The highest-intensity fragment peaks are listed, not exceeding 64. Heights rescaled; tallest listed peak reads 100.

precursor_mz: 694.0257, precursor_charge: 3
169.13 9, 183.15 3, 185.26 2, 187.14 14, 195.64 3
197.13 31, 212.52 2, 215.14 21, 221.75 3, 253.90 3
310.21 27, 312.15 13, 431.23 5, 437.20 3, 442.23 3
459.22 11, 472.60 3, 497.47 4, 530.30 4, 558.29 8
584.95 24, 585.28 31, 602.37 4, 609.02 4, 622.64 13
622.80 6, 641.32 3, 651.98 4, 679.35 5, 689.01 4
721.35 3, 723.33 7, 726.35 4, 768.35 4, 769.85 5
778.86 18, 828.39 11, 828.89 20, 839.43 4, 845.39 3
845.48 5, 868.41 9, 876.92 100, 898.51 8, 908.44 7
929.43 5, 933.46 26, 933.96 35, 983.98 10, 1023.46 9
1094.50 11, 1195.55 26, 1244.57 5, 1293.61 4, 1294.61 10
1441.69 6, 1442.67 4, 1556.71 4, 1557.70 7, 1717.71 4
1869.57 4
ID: ITLPVDFVTADK[Carbamidomethyl]FDENAK
Conf.: likely, 80%
Precursor neutral mass: 2079.055 Da
Identified fragments:
y15++: 876.92
y16++ isotope: 933.96
b2-H2O: 197.13
y15+++ isotope: 585.28
b3-H2O: 310.21
y10: 1195.55
y16++: 933.46
y15+++: 584.95
b2: 215.14
y14++ isotope: 828.89
y13++: 778.86
a2: 187.14
int PVD: 312.15
y16+++: 622.64
int PVDF: 459.22
y14++: 828.39
y9: 1094.50
y17++: 983.98
y11: 1294.61
y8: 1023.46
y15-NH3++: 868.41
int PVDFV: 558.29
y6: 723.33
y7: 908.44
y12: 1441.69
y13-H2O++: 769.85
y13: 1556.71
y12++: 721.35

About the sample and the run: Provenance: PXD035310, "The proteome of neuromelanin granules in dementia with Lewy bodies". Source species: Homo sapiens. Proteolysis: trypsin. Spectra were acquired by HCD fragmentation; the instrument was Orbitrap Fusion Lumos.